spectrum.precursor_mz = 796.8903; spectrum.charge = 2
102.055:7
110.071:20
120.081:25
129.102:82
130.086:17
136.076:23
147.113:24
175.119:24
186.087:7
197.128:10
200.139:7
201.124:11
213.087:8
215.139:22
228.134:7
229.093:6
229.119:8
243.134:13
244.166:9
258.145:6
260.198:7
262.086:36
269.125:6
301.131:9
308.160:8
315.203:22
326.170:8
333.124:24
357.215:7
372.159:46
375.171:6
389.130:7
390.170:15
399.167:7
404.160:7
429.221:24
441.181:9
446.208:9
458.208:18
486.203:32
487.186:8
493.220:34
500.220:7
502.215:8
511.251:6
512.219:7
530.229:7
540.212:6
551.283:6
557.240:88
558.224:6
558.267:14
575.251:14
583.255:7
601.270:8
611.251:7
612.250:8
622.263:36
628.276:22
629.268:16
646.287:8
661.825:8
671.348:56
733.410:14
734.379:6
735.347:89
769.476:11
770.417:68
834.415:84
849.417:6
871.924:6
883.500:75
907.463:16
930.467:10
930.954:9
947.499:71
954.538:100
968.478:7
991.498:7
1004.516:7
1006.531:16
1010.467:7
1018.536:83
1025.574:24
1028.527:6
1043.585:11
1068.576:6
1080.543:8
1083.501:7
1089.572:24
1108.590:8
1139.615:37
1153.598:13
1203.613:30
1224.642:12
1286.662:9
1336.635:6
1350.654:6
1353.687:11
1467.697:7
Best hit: ELM(ox)NAALVLEGM(ox)NR
Estimated confidence: almost certain
Alternative assignments: n/a
PTMs: oxidation on M3 and oxidation on M12; Formula: C65H113N19O23S2; Calculated monoisotopic mass: 1591.7698 Da; Intensity explained: 66%; Neutral mass: 1591.766 Da; Residues the ladder does not order: E1-L2, G11-N13
Explained peaks: 102.06 [a1] | 175.12 [y1] | 186.09 [internal-NA] | 215.14 [a2] | 243.13 [b2] | 262.09 [internal-M(ox)N] | 326.17 [b3-64] | 333.12 [internal-M(ox)NA] | 372.16 [b3-18] | 375.17 [internal-LM(ox)N] | 390.17 [b3] | 404.16 [internal-M(ox)NAA] | 429.22 [y4-64] | 446.21 [internal-LM(ox)NA] | 486.20 [b4-18] | 487.19 [b4-17] | 493.22 [y4] | 511.25 [b5-64] | 557.24 [b5-18] | 558.22 [b5-17] | 558.27 [y5-64] | 575.25 [b5] | 622.26 [y5] | 628.28 [b6-18] | 646.29 [b6] | 671.35 [y6-64] | 735.35 [y6] | 770.42 [y7-64] | 834.42 [y7] | 883.50 [y8-64] | 930.47 [y8-17] | 947.50 [y8] | 954.54 [y9-64] | 1018.54 [y9] | 1025.57 [y10-64] | 1089.57 [y10] | 1139.62 [y11-64] | 1203.61 [y11] | 1286.66 [y12-64] | 1350.65 [y12]

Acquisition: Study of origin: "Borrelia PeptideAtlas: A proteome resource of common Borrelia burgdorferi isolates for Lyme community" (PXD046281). The sample originates from Borreliella burgdorferi. Experimental condition: run type: fraction series; strain: B31-5A4; extract: total proteome, high pH reversed-phase fractionation; fraction: fraction 5.